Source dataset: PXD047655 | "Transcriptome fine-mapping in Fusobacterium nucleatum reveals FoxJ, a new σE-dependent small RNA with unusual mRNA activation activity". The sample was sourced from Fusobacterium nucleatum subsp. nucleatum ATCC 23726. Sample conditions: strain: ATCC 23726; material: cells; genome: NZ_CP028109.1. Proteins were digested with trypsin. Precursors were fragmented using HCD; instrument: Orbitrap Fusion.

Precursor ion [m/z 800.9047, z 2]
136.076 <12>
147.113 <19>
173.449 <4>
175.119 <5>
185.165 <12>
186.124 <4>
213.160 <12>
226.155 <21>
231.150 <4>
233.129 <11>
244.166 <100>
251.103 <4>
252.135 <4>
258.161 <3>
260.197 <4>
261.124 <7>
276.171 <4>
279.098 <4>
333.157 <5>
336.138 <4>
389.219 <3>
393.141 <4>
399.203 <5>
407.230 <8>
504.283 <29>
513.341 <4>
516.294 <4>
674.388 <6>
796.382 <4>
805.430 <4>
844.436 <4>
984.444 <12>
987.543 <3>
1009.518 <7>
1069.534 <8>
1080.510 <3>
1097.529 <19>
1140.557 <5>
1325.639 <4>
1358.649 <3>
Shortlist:
#1 KFGQMGFMGLPYPK: 99%
Mods: none
Mass error: +0.4 ppm
Backbone bonds with an ion: 10 of 13
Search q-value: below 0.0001
Organism: Fusobacterium nucleatum
Precursor neutral mass: 1599.795 Da
Order not shown by the fragments: K1-F2, G3-Q4, G6-F7
Assignments: 244.17 [y(2)] | 504.28 [y(4)] | 226.16 [y(2)-H2O] | 147.11 [y(1)] | 1097.53 [b(10)] | 984.44 [b(9)] | 136.08 [imm. Y] | 233.13 [int PY-CO] | 407.23 [y(3)] | 1069.53 [a(10)] | 1009.52 [y(9)] | 261.12 [int PY] | 674.39 [y(6)] | 333.16 [int FGQ] | 399.20 [int MGLP] | 1140.56 [y(10)] | 336.14 [int MGF] | 1325.64 [y(12)] | 276.17 [b(2)] | 796.38 [b(7)] | 805.43 [y(7)] | 389.22 [y(3)-H2O] | 1080.51 [b(10)-NH3] | 258.16 [b(2)-H2O]